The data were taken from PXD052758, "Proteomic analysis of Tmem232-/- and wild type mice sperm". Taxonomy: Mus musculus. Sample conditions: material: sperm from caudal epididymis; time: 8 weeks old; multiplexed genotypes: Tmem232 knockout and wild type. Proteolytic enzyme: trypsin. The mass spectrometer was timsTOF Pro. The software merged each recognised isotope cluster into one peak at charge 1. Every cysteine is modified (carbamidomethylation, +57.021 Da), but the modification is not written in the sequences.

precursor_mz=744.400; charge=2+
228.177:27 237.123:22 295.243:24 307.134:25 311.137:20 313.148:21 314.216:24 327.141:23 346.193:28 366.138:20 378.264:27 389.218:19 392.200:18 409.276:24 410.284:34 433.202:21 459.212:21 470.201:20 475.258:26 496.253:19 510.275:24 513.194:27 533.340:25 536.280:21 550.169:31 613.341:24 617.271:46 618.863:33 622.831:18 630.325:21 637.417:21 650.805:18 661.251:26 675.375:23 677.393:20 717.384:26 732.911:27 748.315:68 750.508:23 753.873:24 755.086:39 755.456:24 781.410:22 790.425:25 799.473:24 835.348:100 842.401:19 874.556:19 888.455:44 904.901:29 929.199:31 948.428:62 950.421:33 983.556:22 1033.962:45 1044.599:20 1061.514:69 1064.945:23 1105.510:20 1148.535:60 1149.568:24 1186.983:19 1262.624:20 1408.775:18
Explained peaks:
409.276	b4-H2O
470.201	y3
617.271	y4
748.315	y5
835.348	y6
948.428	y7
1061.514	y8
1148.535	y9
Proposed peptide: LLLSLLSMFYCK
P(correct): 0.99
Calculated monoisotopic mass: 1486.7928 Da
Source protein: Dynein axonemal heavy chain 3 (Dnah3, Q8BW94)
Organism: Mus musculus
Precursor neutral mass: 1486.785 Da
Stretches of unproven order: Y10-K12